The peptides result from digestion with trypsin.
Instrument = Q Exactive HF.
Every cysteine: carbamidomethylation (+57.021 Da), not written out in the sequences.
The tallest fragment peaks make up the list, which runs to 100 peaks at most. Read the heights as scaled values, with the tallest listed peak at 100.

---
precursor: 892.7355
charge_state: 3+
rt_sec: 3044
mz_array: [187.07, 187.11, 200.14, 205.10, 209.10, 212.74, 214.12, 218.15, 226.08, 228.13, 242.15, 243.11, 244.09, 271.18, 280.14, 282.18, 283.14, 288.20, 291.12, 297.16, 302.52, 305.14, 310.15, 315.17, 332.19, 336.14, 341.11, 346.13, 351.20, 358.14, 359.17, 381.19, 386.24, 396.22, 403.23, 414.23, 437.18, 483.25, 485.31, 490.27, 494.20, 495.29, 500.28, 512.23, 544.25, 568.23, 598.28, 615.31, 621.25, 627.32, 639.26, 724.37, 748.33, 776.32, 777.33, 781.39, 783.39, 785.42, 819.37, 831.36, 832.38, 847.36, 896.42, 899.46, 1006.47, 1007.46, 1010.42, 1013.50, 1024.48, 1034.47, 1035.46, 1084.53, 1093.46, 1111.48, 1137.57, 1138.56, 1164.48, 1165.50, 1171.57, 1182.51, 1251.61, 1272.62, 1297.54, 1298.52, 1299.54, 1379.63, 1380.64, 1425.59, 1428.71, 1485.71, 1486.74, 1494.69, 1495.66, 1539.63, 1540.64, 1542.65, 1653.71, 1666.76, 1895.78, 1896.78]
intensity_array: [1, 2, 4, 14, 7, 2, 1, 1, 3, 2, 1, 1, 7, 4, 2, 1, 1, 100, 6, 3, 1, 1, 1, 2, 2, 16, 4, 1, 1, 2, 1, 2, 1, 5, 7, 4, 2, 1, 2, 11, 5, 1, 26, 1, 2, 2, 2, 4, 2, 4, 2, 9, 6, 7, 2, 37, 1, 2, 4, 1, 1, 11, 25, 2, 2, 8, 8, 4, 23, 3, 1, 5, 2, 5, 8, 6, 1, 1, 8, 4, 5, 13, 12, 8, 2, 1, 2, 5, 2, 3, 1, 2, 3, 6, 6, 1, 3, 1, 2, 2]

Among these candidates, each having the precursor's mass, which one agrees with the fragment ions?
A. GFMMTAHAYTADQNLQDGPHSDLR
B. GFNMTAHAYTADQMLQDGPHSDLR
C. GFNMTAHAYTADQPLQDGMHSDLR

Candidate A, GFMMTAHAYTADQNLQDGPHSDLR. Totals of matched b and y ions: 24 for A, 13 for B and 7 for C.

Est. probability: 0.99
Marked peaks: 187.07 -> int AD | 200.14 -> int NL-CO | 205.10 -> b2+ | 209.10 -> int AH | 228.13 -> int NL | 242.15 -> int LQ | 243.11 -> int QN | 244.09 -> int DQ | 271.18 -> y2-NH3+ | 280.14 -> int AHA | 288.20 -> y2+ | 310.15 -> int TAH | 336.14 -> b3+ | 358.14 -> int DQN | 381.19 -> int TAHA | 403.23 -> y3+ | 437.18 -> int PHSD | 490.27 -> y4+ | 568.23 -> b5+ | 621.25 -> b6-H2O+ | 627.32 -> y5+ | 639.26 -> b6+ | 724.37 -> y6+ | 748.33 -> a7+ | 776.32 -> b7+ | 781.39 -> y7+ | 819.37 -> a8+ | 847.36 -> b8+ | 896.42 -> y8+ | 1006.47 -> y9-H2O+ | 1007.46 -> y9-NH3+ | 1010.42 -> b9+ | 1024.48 -> y9+ | 1093.46 -> b10-H2O+ | 1111.48 -> b10+ | 1137.57 -> y10+ | 1182.51 -> b11+ | 1251.61 -> y11+ | 1297.54 -> b12+ | 1425.59 -> b13+ | 1494.69 -> y13+ | 1539.63 -> b14+ | 1540.64 -> b14+ iso1 | 1666.76 -> y15+